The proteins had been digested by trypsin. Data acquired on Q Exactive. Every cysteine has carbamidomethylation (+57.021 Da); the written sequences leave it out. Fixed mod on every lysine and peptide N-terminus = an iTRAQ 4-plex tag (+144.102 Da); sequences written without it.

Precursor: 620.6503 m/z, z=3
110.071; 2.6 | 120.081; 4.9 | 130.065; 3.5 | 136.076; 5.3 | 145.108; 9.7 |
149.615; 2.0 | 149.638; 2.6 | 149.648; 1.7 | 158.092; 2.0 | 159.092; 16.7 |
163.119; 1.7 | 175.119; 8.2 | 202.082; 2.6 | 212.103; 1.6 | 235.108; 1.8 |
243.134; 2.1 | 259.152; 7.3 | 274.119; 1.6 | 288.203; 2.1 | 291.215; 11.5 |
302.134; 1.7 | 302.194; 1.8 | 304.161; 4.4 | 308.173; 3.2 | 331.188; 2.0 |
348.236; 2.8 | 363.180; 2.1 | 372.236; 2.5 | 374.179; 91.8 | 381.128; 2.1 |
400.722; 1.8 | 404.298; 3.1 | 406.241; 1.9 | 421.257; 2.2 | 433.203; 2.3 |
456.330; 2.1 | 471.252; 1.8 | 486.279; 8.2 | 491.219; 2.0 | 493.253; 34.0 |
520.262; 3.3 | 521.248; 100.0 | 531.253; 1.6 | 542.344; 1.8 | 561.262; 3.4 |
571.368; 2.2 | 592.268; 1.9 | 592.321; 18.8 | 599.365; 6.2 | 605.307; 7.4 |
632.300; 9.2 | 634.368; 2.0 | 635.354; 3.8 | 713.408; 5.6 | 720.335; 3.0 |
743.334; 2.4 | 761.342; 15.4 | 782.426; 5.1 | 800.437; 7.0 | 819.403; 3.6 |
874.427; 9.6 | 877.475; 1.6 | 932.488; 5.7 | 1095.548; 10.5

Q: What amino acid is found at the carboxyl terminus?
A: Arginine, written R.

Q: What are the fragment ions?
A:
whole tag	145.108
y1-17	158.092
W immonium	159.092
y1	175.119
y2	304.161
b2	372.236
y3	433.203
b3	486.279
y4	561.262
a4	571.368
b4	599.365
y5	632.300
b5	713.408
y6-18	743.334
y6	761.342
b6-18	782.426
b6	800.437
y7	874.427

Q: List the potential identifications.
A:
1. VQNLNSWLEAQEER, probability 99%

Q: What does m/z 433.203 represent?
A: At m/z 433.203 the ion is y3, which denotes the last 3 residues (EER), charge 1+.

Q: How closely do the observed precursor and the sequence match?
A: Compared with the calculated m/z (620.6505), the error amounts to -0.2 ppm.